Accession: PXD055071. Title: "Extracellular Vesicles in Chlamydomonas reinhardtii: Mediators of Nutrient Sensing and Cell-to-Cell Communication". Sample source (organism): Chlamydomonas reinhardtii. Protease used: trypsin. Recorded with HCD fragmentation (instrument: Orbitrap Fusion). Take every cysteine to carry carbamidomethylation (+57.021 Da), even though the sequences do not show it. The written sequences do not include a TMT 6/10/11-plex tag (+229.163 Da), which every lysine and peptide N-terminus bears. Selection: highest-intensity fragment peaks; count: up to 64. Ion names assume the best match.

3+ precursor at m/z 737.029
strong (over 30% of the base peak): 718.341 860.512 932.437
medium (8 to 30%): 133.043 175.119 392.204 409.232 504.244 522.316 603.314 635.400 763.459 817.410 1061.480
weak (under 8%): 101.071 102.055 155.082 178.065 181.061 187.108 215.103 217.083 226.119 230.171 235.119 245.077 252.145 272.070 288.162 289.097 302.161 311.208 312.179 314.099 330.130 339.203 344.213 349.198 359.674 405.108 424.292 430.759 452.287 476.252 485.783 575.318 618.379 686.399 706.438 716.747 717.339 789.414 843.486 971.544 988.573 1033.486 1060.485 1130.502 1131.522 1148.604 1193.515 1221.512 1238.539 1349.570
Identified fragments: {"175.119": "y1+ +R", "312.179": "y2+ +H", "409.232": "y3+ +P", "522.316": "y4+ +L", "635.400": "y5+ +I", "706.438": "y6+ +A", "763.459": "y7+ +G", "860.512": "y8+ +P", "430.759": "y8++", "988.573": "y9+ +Q", "1148.604": "y10+ +C", "344.213": "b1+ +N", "504.244": "b2+ +C", "603.314": "b3+ +V", "718.341": "b4+ +D", "817.410": "b5+ +V", "932.437": "b6+ +D", "1061.480": "b7+ +E", "1221.512": "b8+ +C", "1349.570": "b9+ +Q", "392.204": "y3-NH3+", "618.379": "y5-NH3+", "843.486": "y8-NH3+", "971.544": "y9-NH3+", "476.252": "a2+", "575.318": "a3+", "789.414": "a5+", "1033.486": "a7+", "1193.515": "a8+", "155.082": "int(PG)", "187.108": "int(VD-CO)", "215.103": "int(VD)", "217.083": "int(DE-CO)", "226.119": "int(QP)", "235.119": "int(PH)", "245.077": "int(DE)", "289.097": "int(CQ)", "330.130": "int(DVD)", "339.203": "int(PGAI)", "405.108": "int(DEC)", "452.287": "int(PGAIL)", "101.071": "imm(Q)", "102.055": "imm(E)", "133.043": "imm(C(cam))", "230.171": "tag ion"}
Candidate: NCVDVDECQPGAILPHR, probability 0.99
Chemical formula: C89[13C]4H150N27[15N]O30S2
Explained intensity: 91%
Backbone bonds with an ion: 16 of 16
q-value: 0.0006
From protein: EGF-like domain-containing protein (CHLRE_12g489300v5, A0A2K3D287)
Location: 115-131
Protein's organism: Chlamydomonas reinhardtii
Stretches of unproven order: none